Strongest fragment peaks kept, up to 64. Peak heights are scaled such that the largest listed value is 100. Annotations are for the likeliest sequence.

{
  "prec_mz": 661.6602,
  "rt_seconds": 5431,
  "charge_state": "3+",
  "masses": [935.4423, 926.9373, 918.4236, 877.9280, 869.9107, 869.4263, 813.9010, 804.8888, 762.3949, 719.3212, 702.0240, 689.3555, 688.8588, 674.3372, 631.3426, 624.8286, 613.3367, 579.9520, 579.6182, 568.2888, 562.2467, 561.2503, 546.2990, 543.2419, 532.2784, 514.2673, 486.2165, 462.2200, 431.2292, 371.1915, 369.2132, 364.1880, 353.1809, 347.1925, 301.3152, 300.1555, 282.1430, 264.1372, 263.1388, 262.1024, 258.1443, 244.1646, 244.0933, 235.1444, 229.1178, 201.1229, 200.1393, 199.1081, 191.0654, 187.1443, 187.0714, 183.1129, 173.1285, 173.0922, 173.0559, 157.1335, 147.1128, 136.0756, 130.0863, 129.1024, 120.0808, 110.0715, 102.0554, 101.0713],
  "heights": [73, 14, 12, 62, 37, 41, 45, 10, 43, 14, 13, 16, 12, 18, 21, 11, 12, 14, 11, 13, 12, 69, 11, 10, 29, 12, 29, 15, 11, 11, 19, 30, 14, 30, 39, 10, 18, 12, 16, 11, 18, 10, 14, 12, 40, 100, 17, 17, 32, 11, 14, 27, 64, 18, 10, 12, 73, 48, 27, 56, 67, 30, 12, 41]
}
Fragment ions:
147.1128  y1
347.1925  y3
462.2200  y4
719.3212  y6
568.2888  y9(2+)
624.8286  y10(2+)
688.8588  y11(2+)
762.3949  y12(2+)
813.9010  y13(2+)
877.9280  y14(2+)
935.4423  y15(2+)
229.1178  b2
129.1024  y1-H2O
130.0863  y1-NH3
258.1443  y2-H2O
804.8888  y13-H2O(2+)
926.9373  y15-NH3(2+)
201.1229  a2
187.0714  int DA
244.0933  int DQ
546.2990  int RLFE
101.0713  imm Q
102.0554  imm E
120.0808  imm F
689.3555  y11(2+) isotope
Possible sequences:
1) LDQCFQLRLFEQDAEK (0.99)
Chemical formula: C87H135N23O28S; Calculated monoisotopic mass: 1981.9568 Da; Bonds covered: 11 of 15; Precursor neutral mass: 1981.959 Da
Probably mixed in: TVYVSVLPTTADG/2 at m/z 661.85, with y2 191.0654, y3 262.1024, b3 364.1880, y6 561.2503, y7 674.3372

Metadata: Sample species: Mus musculus. The sample: strain: C57BL/10J; extract: SDS lysate, MED FASP LysC and trypsin digest. Proteolytic enzyme: trypsin. Fragmentation was carried out by HCD, with Q Exactive HF as the instrument.